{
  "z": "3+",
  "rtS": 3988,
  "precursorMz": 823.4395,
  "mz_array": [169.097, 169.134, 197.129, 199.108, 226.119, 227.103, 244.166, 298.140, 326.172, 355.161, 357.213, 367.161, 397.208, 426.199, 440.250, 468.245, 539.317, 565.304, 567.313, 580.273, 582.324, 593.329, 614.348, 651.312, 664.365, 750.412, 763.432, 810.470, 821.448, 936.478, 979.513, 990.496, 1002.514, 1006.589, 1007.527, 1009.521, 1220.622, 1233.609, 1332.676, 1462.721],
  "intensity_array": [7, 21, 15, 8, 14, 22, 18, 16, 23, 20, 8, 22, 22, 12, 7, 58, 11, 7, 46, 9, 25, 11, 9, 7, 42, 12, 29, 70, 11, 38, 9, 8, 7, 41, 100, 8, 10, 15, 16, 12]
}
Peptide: KVEPQPAADAPEASAPVPVEAAVPK
Conf.: 99%
Monoisotopic mass: 2467.2959 Da
Cleavages seen: 12 of 24
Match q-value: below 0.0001
Residues whose order the peaks leave open: K1-E3, P4-Q5, P6-A7, P11-E12, A13-S14, P16-V17, P18-V19, E20-V23, P24-K25
Fragment annotation:
m/z 1007.527: b10
m/z 810.470: y8
m/z 468.245: internal-PVEAA
m/z 567.313: internal-PVEAAV
m/z 1006.589: y10
m/z 936.478: b9
m/z 582.324: b5
m/z 326.172: internal-VEP
m/z 397.208: internal-PVEA
m/z 227.103: internal-EP
m/z 169.134: internal-PV-CO
m/z 355.161: internal-EPQ
m/z 244.166: y2
m/z 298.140: internal-APE
m/z 197.129: internal-PV
m/z 1233.609: b12
m/z 226.119: internal-PQ
m/z 426.199: internal-PAADA
m/z 1462.721: b15
m/z 750.412: b7
m/z 593.329: internal-PVPVEA
m/z 539.317: y11++
m/z 821.448: b8
m/z 614.348: y6
m/z 580.273: internal-PQPAAD
m/z 979.513: a10
m/z 357.213: b3
m/z 199.108: internal-EP-CO
m/z 990.496: b10-NH3
m/z 565.304: b5-NH3
m/z 169.097: internal-PA

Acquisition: The sample: organism: Cuerna striata; material: spermatostyles (pooled from several males); extract: SDS-PAGE gel slice, in-gel tryptic digest; fraction: gel slice 2. Digestion protease: trypsin. Acquisition was done on Orbitrap Fusion Lumos.